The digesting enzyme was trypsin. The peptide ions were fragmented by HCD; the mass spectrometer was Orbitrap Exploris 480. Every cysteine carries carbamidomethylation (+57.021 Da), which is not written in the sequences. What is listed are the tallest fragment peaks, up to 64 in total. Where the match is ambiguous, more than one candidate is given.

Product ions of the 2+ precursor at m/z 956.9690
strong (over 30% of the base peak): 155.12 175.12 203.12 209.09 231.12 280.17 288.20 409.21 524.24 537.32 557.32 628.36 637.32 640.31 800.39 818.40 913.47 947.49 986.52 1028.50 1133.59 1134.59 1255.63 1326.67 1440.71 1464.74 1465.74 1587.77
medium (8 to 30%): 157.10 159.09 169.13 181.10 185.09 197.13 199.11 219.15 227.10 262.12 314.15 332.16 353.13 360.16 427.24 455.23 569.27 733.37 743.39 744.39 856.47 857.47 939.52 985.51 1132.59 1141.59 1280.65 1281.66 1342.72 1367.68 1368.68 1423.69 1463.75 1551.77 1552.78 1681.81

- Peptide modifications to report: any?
  None to report.

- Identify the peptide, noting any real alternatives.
  EPVFNANIDLYLDFDK
ID confidence: 0.99

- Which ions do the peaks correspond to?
  1028.50 y_8; 524.24 y_4; 1326.67 y_11; 800.39 y_6; 637.32 y_5; 1255.63 y_10; 1440.71 y_12; 913.47 y_7; 1587.77 y_13; 640.31 b_6-H2O; 409.21 y_3; 209.09 b_2-H2O; 199.11 a_2; 1141.59 y_9; 227.10 b_2; 455.23 b_4-H2O; 1423.69 y_12-NH3; 569.27 b_5-H2O

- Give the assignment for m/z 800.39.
  The signal at m/z 800.39 is annotated y_6: the last 6 residues (YLDFDK), charge 1+.

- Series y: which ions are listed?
  y3, y4, y5, y6, y7, y8, y9, y10, y11, y12 and y13.